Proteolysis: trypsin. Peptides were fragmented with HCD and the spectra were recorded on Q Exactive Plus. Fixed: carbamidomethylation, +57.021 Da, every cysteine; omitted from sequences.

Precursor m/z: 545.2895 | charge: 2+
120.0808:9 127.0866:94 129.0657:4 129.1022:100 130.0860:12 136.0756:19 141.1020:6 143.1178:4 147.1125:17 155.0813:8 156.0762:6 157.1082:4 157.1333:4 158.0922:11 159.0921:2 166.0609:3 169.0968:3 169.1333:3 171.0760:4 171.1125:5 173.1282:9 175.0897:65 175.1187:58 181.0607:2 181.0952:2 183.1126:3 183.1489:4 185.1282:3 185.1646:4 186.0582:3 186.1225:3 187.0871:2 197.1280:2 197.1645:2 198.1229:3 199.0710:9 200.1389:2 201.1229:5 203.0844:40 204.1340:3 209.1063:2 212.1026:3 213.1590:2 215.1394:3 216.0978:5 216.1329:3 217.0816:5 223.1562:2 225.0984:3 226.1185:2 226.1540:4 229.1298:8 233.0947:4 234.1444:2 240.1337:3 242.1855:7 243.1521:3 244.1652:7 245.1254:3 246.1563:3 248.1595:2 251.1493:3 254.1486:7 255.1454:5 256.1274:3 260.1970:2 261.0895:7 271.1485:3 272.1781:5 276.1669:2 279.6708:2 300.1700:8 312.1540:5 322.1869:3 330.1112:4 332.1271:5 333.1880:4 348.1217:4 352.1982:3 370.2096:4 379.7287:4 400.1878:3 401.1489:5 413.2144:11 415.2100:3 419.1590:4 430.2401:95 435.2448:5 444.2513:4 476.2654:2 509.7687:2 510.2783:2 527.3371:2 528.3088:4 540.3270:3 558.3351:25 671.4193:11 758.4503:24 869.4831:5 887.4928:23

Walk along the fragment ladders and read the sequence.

Precursor record: m/z 545.2895 | charge 2+ | neutral mass 1088.564 Da.

y ladder from the C-terminus, baseline water + proton = 19.018:
y1 175.1187: +156.1009 = R
y2 276.1669: +101.0482 = T
y3 333.1880: +57.0211 = G
y4 430.2401: +97.0521 = P
y5 558.3351: +128.0950 = K
y6 671.4193: +113.0842 = L/I
y7 758.4503: +87.0310 = S
y8 887.4928: +129.0425 = E
Final y -> MH+: 202.08 = a gap that could be A + M, or D + S, or T + T

The b-ion series, read from the N-terminus, with a start of 1.007 (one proton):
b2 203.0844: +202.0771 = a gap that could be A + M, or D + S, or T + T
b3 332.1271: +129.0427 = E
b4 419.1590: +87.0319 = S

These steps get as far as (202.0771 Da)ESLKPGTR, leaving the gaps open. L stands for leucine or isoleucine, which have the same mass.

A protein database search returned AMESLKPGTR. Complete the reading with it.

AM weighs 202.078, for the gap of 202.0771.
The whole peptide comes to 1088.565 Da, against 1088.564 measured.

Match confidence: 0.99
What each peak is:
127.0866,internal-PG-CO
155.0813,internal-PG
157.1082,y1-H2O
158.0922,y1-NH3
173.1282,internal-SL-CO
175.0897,a2
175.1187,y1
183.1126,internal-SL-H2O
199.0710,internal-ES-H2O
201.1229,internal-SL
203.0844,b2
217.0816,internal-ES
226.1540,internal-KP
233.0947,internal-ME-CO
242.1855,internal-LK
256.1274,internal-PGT
261.0895,internal-ME
276.1669,y2
279.6708,y5++
330.1112,internal-MES-H2O
332.1271,b3
333.1880,y3
348.1217,internal-MES
379.7287,y7++
401.1489,b4-H2O
413.2144,y4-NH3
419.1590,b4
430.2401,y4
435.2448,y8-H2O++
444.2513,y8++
509.7687,y9++
540.3270,y5-H2O
558.3351,y5
671.4193,y6
758.4503,y7
869.4831,y8-H2O
887.4928,y8